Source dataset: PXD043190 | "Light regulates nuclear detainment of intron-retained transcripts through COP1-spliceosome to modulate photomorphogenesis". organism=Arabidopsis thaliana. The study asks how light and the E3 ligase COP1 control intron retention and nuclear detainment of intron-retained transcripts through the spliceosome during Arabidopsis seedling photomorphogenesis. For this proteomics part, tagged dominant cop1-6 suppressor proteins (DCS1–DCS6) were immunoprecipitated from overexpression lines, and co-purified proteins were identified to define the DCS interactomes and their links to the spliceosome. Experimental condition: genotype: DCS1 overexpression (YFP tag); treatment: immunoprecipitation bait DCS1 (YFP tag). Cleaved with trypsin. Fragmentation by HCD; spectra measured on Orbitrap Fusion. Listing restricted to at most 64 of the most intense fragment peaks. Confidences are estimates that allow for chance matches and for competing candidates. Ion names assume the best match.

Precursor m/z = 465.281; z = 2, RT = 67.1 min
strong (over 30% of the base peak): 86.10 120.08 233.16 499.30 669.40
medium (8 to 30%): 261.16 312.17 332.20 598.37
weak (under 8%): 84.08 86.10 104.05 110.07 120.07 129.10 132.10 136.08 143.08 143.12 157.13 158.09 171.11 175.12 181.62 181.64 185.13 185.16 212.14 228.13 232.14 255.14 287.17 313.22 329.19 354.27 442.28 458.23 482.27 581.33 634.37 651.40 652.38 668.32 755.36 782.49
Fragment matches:
175.12  y1 +R
329.19  y3 +GP
442.28  y4 +L
499.30  y5 +G
598.37  y6 +V
669.40  y7 +A
782.49  y8 +I
261.16  b2 +FI
332.20  b3 +A
158.09  y1-NH3
255.14  y2-NH3
312.17  y3-NH3
482.27  y5-NH3
652.38  y7-NH3
233.16  a2
143.12  internal-AV-CO
157.13  internal-IA-CO
171.11  internal-AV
185.13  internal-IA
228.13  internal-AVG
86.10  L/I immonium
120.08  F immonium
Best hit: FIAVGLGPR
Reliability: 99%
Alternative assignments: none found
Modified residues: none
Calculated mass: 928.5494 Da
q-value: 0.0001